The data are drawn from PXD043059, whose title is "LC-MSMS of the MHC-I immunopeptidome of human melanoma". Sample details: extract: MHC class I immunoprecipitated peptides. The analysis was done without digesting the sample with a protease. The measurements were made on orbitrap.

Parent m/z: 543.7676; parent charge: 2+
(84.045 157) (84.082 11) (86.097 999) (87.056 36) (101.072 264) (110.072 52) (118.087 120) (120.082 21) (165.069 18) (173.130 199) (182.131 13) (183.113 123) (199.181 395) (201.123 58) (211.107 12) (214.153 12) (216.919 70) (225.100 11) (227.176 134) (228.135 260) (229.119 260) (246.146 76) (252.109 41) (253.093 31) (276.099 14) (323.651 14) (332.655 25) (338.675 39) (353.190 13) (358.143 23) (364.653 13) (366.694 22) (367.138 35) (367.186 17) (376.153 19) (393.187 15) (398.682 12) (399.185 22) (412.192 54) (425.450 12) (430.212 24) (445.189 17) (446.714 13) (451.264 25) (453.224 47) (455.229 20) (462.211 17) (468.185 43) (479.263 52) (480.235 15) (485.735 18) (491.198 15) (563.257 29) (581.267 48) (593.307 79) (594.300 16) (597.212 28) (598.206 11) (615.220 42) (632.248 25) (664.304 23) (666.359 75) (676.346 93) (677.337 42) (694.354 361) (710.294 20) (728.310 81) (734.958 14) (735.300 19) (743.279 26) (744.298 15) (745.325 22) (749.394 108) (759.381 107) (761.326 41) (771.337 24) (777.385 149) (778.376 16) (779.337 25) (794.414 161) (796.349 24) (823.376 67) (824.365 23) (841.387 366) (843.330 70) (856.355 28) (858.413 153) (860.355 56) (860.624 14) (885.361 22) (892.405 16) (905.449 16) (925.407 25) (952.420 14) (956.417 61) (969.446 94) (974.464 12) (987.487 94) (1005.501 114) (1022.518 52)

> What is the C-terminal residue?
The residue is valine (V).

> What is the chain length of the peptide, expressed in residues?
9 amino acid residues.

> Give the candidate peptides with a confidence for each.
ILDHNTM[Oxidation]QV, 0.99

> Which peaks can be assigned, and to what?
84.045 = Q-NH3 immonium | 86.097 = L/I immonium | 87.056 = N immonium | 101.072 = Q immonium | 110.072 = H immonium | 118.087 = y1 | 199.181 = a2 | 225.100 = DH-CO internal | 227.176 = b2 | 228.135 = y2-H2O | 229.119 = y2-NH3 | 246.146 = y2 | 252.109 = HN internal | 253.093 = DH internal | 338.675 = b6-H2O^2 | 364.653 = y6-NH3^2 | 367.138 = DHN internal | 376.153 = y3-NH3 | 393.187 = y3 | 412.192 = b7-H2O^2 | 451.264 = a4 | 468.185 = DHNT internal | 479.263 = b4 | 593.307 = b5 | 666.359 = a6 | 676.346 = b6-H2O | 677.337 = b6-NH3 | 694.354 = b6 | 728.310 = y6-NH3 | 745.325 = y6 | 823.376 = b7-H2O | 824.365 = b7-NH3 | 841.387 = b7 | 843.330 = y7-NH3 | 860.355 = y7 | 905.449 = b8-CH4SO | 952.420 = b8-NH3 | 956.417 = y8-NH3 | 969.446 = b8

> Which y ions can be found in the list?
y1, y2, y3, y6 and y7.

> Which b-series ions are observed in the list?
b2, b4, b5, b6, b7 and b8.